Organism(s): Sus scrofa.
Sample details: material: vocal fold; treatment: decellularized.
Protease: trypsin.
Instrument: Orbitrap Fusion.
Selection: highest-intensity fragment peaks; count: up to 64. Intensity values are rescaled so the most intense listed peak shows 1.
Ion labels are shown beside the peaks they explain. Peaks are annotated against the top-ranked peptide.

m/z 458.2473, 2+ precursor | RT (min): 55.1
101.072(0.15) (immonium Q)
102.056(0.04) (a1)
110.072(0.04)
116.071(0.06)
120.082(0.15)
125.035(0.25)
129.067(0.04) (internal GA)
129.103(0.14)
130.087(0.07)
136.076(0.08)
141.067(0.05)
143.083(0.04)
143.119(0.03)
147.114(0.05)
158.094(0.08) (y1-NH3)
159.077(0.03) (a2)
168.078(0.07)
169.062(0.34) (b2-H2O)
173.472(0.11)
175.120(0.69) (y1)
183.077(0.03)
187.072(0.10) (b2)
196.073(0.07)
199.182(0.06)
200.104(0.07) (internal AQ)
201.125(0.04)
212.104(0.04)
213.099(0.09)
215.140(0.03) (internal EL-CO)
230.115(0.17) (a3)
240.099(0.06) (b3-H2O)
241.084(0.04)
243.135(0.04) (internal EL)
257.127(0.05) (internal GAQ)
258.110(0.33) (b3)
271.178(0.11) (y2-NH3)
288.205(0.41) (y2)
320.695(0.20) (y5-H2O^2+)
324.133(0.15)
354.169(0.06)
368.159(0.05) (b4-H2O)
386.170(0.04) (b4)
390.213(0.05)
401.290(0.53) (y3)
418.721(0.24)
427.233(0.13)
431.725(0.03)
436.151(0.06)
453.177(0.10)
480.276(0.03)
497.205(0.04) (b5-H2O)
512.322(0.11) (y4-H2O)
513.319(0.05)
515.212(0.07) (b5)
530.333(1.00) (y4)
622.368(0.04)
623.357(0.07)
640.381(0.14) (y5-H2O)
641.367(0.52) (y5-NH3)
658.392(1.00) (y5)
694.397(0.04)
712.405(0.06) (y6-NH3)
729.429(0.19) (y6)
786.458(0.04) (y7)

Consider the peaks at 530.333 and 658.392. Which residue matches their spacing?
A gap of 128.059 fits glutamine (Q), residue mass 128.059.

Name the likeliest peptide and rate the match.
(fo)-TGAQELLR
P(correct): 85%

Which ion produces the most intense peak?
m/z 530.333 is due to y4, that is, the last 4 residues (ELLR), charge 1+.

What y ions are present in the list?
y1, y2, y3, y4, y5, y6 and y7.

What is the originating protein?
Gelsolin (GSN, P20305), residues 606 to 613; number of other genes with the same peptide: 32.

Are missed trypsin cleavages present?
No missed sites.